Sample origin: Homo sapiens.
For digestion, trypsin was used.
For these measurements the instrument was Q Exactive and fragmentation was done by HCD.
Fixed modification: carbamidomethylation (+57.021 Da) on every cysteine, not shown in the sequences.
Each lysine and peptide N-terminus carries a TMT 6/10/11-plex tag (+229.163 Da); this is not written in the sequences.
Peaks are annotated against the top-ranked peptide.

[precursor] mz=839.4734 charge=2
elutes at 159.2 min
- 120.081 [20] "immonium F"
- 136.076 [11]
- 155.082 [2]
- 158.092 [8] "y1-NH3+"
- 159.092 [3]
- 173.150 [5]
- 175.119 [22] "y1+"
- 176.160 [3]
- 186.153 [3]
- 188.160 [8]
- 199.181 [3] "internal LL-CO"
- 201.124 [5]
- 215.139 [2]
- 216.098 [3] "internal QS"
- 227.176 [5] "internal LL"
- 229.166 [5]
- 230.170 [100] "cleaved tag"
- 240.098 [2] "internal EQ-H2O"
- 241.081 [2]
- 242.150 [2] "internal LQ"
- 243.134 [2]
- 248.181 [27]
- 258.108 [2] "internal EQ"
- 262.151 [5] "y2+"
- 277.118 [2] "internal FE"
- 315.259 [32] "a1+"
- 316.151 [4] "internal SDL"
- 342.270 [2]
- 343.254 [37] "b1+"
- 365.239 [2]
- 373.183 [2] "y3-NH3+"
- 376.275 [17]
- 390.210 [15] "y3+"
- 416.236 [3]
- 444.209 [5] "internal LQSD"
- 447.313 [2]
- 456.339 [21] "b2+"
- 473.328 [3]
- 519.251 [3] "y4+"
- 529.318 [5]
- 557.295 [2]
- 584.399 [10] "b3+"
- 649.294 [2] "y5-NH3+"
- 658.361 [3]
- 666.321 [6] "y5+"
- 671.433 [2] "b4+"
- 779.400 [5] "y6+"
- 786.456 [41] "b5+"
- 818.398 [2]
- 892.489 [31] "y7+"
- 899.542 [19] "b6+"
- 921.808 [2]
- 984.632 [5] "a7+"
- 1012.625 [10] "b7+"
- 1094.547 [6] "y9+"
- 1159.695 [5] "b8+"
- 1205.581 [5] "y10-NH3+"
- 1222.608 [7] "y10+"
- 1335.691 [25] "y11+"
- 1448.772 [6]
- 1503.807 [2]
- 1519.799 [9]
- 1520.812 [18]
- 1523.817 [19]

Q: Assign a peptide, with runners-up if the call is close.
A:
1) ILQSDLLFEQSR (very strong, 99%)

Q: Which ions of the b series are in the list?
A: b1, b2, b3, b4, b5, b6, b7 and b8.

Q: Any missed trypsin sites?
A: No.

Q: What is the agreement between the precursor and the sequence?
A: Error in ppm: +1.3 (calculated m/z 839.4723).

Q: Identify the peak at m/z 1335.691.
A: m/z 1335.691 is due to y11+, that is, the last 11 residues (LQSDLLFEQSR), charge 1+.